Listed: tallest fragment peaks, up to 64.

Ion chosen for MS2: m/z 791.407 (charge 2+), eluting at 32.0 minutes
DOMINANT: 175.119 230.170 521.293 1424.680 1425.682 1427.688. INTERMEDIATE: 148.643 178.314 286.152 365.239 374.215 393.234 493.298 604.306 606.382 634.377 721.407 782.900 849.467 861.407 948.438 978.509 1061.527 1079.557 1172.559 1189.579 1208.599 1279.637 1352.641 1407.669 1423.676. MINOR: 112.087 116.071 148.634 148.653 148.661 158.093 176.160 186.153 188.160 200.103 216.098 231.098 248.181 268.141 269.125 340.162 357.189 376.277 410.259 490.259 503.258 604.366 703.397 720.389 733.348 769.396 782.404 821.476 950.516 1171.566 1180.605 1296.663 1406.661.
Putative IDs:
1. (tmt)-YQISQETEAQR	99%
Chemical formula: C64[13C]4H109N18[15N]O24 | Monoisotopic mass: 1580.7997 Da | Matched intensity: 66% | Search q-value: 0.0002 | Measured neutral mass: 1580.799 Da | Order taken from the database: none
Fragment annotation:
* 175.119 = y1 +R
* 374.215 = y3 +AQ
* 503.258 = y4 +E
* 604.306 = y5 +T
* 733.348 = y6 +E
* 861.407 = y7 +Q
* 948.438 = y8 +S
* 1061.527 = y9 +I
* 1189.579 = y10 +Q
* 393.234 = b1 +(tmt)-Y
* 521.293 = b2 +Q
* 634.377 = b3 +I
* 721.407 = b4 +S
* 849.467 = b5 +Q
* 978.509 = b6 +E
* 1079.557 = b7 +T
* 1208.599 = b8 +E
* 1279.637 = b9 +A
* 158.093 = y1-NH3
* 286.152 = y2-NH3
* 357.189 = y3-NH3
* 1171.566 = y10-H2O
* 1172.559 = y10-NH3
* 703.397 = b4-H2O
* 365.239 = a1
* 493.298 = a2
* 606.382 = a3
* 821.476 = a5
* 950.516 = a6
* 1180.605 = a8
* 782.404 = parent-H2O++
* 782.900 = parent-NH3++
* 200.103 = int AQ
* 216.098 = int SQ
* 231.098 = int ET
* 112.087 = immonium R-NH3
* 230.170 = whole tag

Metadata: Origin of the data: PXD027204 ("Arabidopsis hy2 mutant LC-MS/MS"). The sample under study is from Arabidopsis thaliana. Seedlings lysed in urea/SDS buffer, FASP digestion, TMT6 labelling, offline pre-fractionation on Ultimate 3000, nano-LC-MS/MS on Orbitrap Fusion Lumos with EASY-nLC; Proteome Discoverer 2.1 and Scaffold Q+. Conditions of this sample: strain: Col-4; material: seedlings; genotype: wild type; medium: half-strength Murashige and Skoog, 1% sucrose, agar; fraction: 5. The protein sample was treated with trypsin for digestion. The peptide ions were fragmented by HCD; the mass spectrometer was Orbitrap Fusion Lumos.